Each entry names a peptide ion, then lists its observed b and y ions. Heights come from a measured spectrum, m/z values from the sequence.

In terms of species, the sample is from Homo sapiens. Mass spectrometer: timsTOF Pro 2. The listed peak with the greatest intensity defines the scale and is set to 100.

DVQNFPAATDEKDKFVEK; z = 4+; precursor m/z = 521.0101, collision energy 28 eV
457.204[70] = b4
511.779[6] = y8^2
522.292[58] = y4
569.293[55] = y9^2
619.817[93] = y10^2
650.387[13] = y5
655.335[100] = y11^2
690.854[75] = y12^2
739.380[79] = y13^2
765.414[51] = y6
1137.579[31] = y9

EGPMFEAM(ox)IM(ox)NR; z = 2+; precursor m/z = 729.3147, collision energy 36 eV
284.124[52] = b3
289.162[55] = y2
415.165[55] = b4
436.197[100] = y3
549.281[53] = y4
562.233[46] = b5
691.276[73] = b6
696.317[87] = y5
762.313[59] = b7
767.354[89] = y6
896.396[94] = y7
1022.432[33] = b9
1043.465[46] = y8
1169.468[48] = b10
1174.505[59] = y9

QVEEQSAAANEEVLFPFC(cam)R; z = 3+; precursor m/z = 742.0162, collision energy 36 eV
290.139[62] = y4^2
357.177[39] = b3
482.218[11] = y3
579.271[100] = y4
614.278[41] = b5
701.310[34] = b6
726.339[36] = y5
772.347[33] = b7
839.423[78] = y6
843.384[54] = b8
914.421[23] = b9
934.436[28] = y16^2
938.492[49] = y7
998.957[39] = y17^2
1028.464[46] = b10
1067.534[29] = y8
1196.577[52] = y9
1286.550[14] = b12
1310.620[12] = y10
1498.702[21] = b14